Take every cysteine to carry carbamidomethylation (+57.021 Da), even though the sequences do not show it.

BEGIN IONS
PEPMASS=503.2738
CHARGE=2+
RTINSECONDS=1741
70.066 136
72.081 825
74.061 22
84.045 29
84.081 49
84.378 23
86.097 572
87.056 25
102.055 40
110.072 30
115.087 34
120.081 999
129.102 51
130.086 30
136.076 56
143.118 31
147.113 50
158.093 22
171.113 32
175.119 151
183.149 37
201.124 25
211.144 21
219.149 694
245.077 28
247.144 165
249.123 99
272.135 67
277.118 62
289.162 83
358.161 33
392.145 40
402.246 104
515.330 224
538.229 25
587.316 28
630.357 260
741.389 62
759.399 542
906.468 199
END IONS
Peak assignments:
- y1, 175.119
- y2, 289.162
- y3, 402.246
- y4, 515.330
- y5, 630.357
- y6, 759.399
- y7, 906.468
- b2, 247.144
- y1-NH3, 158.093
- y2-NH3, 272.135
- y6-H2O, 741.389
- a2, 219.149
- ED internal, 245.077
- FE-CO internal, 249.123
- FE internal, 277.118
- EDL internal, 358.161
- FED internal, 392.145
- imm(V), 72.081
- imm(E-H2O), 84.045
- imm(L/I), 86.097
- imm(N), 87.056
- imm(E), 102.055
- imm(F), 120.081
Ranked matches: {"VFEDLINR": "99%"}
Molecular formula: C45H72N12O14 | Theoretical neutral mass: 1004.5291 Da | Precursor mass error: +3.9 ppm | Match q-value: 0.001 | Neutral mass: 1004.533 Da | Residues whose order the peaks leave open: none

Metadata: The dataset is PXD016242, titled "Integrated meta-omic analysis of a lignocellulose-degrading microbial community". Experimental condition: organism: SEM1b microbial consortium (Ruminiclostridium thermocellum, Coprothermobacter proteolyticus, Methanothermobacter thermautotrophicus and others); material: cells from culture; medium: spruce cellulose medium; time: 38 h. For digestion, trypsin was used. Run on Q Exactive, fragmented with HCD.